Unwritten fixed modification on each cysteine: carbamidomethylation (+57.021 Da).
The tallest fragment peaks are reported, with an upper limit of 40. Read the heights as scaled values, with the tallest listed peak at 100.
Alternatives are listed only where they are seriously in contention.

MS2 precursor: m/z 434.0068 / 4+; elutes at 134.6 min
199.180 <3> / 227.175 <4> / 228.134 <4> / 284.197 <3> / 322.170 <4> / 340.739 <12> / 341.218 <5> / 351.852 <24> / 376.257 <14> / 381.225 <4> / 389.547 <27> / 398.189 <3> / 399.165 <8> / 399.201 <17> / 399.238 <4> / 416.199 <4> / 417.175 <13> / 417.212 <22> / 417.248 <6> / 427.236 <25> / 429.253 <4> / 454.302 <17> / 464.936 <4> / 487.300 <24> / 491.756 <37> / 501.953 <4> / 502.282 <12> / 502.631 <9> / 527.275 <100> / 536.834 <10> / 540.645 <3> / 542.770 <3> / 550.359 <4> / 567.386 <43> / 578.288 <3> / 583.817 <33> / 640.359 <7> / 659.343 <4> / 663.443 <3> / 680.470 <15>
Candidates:
- LNIIIIAEGAIDRHGK 0.99
Modifications: none
Elemental formula: C77H133N23O22
Monoisotopic mass: 1731.9996 Da
Precursor mass error: -0.8 ppm
Explained intensity: 67%
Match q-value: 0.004
Annotation:
  199.180 II-CO internal
  227.175 II internal
  228.134 b2
  341.218 b3
  351.852 y10+++
  389.547 y11+++
  427.236 y8++
  454.302 b4
  464.936 y13+++
  491.756 y9++
  502.631 y14+++
  527.275 y10++
  540.645 y15+++
  550.359 b5-NH3
  567.386 b5
  583.817 y11++
  640.359 y12++
  663.443 b6-NH3
  680.470 b6

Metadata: The sample originates from Mus musculus. Proteins were proteolysed with trypsin. MS instrument: LTQ Orbitrap | fragmentation: CID.